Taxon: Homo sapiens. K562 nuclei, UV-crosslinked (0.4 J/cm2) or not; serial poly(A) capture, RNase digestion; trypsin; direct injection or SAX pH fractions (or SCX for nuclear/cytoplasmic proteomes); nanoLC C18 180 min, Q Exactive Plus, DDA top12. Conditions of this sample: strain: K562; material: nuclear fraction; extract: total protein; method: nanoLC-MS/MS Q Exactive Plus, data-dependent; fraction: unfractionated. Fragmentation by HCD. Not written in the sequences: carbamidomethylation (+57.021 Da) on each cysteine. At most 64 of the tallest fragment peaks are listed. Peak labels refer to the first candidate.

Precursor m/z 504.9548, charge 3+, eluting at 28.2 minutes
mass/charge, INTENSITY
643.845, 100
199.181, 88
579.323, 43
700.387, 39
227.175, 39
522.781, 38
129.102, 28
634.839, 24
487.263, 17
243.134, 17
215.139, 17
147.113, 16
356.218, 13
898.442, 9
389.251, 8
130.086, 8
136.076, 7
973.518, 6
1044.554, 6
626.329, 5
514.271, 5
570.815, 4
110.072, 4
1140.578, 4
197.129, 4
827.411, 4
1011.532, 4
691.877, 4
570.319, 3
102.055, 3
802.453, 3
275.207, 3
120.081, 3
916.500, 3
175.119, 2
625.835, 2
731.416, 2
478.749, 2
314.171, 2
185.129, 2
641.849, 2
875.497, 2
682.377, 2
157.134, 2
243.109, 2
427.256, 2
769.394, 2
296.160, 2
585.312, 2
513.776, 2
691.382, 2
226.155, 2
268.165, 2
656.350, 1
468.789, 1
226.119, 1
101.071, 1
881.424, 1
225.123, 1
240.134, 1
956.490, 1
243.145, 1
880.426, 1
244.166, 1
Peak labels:
y1 +K	147.113
y2 +K	275.207
y3 +N	389.251
y6 +ARD	731.416
y7 +A	802.453
y8 +N	916.500
y9 +G	973.518
y9²⁺	487.263
y10 +A	1044.554
y10²⁺	522.781
y11²⁺ +L	579.323
y12²⁺ +E	643.845
y13²⁺ +L	700.387
b2 +IL	227.175
b3 +E	356.218
y1-H2O	129.102
y1-NH3	130.086
y9-NH3	956.490
y9-NH3²⁺	478.749
y10-H2O²⁺	513.776
y10-NH3²⁺	514.271
y11-H2O²⁺	570.319
y11-NH3²⁺	570.815
y12-H2O²⁺	634.839
y13-H2O²⁺	691.382
y13-NH3²⁺	691.877
a2	199.181
int(LA-CO)	157.134
int(LA)	185.129
int(LE-CO)	215.139
int(LE-H2O)	225.123
int(AGN)	243.109
int(LE)	243.134
int(NK)	243.145
int(ELA-H2O)	296.160
int(ELA)	314.171
int(LELA)	427.256
imm E	102.055
Top candidate: ILELAGNAARDNKK
Est. probability: 99%
Monoisotopic mass: 1511.8420 Da
Explained intensity: 88%
Bonds covered: 11 of 13
Residues the ladder does not order: A9-D11